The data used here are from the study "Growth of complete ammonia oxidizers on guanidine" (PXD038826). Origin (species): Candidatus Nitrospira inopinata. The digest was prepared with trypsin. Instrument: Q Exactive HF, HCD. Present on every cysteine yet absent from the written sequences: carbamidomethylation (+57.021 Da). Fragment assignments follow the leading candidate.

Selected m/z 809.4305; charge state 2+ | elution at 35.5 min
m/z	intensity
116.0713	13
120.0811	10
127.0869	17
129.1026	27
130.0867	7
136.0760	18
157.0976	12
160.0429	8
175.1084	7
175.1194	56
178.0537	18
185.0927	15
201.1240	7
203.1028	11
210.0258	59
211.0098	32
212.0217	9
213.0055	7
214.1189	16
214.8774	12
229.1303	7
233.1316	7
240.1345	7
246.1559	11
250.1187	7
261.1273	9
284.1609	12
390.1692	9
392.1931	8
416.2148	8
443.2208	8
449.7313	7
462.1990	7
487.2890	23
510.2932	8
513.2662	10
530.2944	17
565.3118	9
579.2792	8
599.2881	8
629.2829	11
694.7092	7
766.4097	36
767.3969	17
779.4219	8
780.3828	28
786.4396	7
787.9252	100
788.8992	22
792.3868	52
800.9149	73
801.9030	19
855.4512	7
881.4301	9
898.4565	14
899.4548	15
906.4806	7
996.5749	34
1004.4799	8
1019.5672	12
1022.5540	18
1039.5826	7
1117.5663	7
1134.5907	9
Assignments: 129.10 -> y1-H2O, 130.09 -> y1-NH3, 136.08 -> Imm-Y, 175.11 -> a2, 185.09 -> b2-H2O, 203.10 -> b2, 284.16 -> b3-H2O, 416.21 -> b4, 513.27 -> y4-NH3, 530.29 -> y4, 579.28 -> b5, 800.91 -> parent-NH3++, 1022.55 -> y9-NH3, 1039.58 -> y9
Top hit: TTVNYPIIADPDK[Carbamyl]K [tentative]